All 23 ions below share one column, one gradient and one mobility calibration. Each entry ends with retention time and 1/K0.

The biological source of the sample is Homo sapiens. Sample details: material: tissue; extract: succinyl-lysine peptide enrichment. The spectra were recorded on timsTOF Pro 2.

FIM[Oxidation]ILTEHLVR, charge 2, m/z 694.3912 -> 1/K0 1.022, RT 43.7 min
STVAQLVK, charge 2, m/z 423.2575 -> 1/K0 0.781, RT 19.0 min
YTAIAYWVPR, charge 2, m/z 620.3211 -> 1/K0 0.933, RT 45.6 min
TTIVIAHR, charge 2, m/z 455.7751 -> 1/K0 0.829, RT 12.6 min
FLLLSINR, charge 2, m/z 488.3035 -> 1/K0 0.856, RT 48.3 min
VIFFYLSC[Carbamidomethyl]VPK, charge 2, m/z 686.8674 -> 1/K0 1.015, RT 54.6 min
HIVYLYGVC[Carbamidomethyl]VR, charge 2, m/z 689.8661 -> 1/K0 0.982, RT 35.4 min
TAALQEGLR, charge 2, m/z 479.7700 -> 1/K0 0.794, RT 16.6 min
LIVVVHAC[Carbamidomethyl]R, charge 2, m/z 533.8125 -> 1/K0 0.902, RT 20.3 min
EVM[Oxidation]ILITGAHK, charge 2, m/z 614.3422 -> 1/K0 0.951, RT 25.5 min
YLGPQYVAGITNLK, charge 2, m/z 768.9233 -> 1/K0 1.070, RT 45.4 min
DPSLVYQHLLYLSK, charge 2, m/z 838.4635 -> 1/K0 1.125, RT 49.9 min
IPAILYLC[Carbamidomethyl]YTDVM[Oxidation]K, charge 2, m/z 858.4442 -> 1/K0 1.102, RT 53.4 min
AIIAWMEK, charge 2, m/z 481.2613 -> 1/K0 0.841, RT 39.7 min
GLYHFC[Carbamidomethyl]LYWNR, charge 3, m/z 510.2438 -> 1/K0 0.829, RT 45.1 min
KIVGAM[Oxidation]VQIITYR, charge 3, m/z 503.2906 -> 1/K0 0.854, RT 31.1 min
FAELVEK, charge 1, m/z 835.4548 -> 1/K0 1.004, RT 19.5 min
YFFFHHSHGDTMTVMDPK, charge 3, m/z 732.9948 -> 1/K0 0.936, RT 30.9 min
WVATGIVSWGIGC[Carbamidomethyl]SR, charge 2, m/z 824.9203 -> 1/K0 1.061, RT 52.1 min
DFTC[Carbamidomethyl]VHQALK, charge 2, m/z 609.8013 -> 1/K0 0.956, RT 19.9 min
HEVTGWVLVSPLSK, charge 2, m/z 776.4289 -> 1/K0 1.031, RT 45.0 min
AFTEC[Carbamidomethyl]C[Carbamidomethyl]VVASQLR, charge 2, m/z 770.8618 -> 1/K0 1.024, RT 32.7 min
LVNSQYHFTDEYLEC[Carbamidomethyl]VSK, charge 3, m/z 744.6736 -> 1/K0 0.910, RT 38.1 min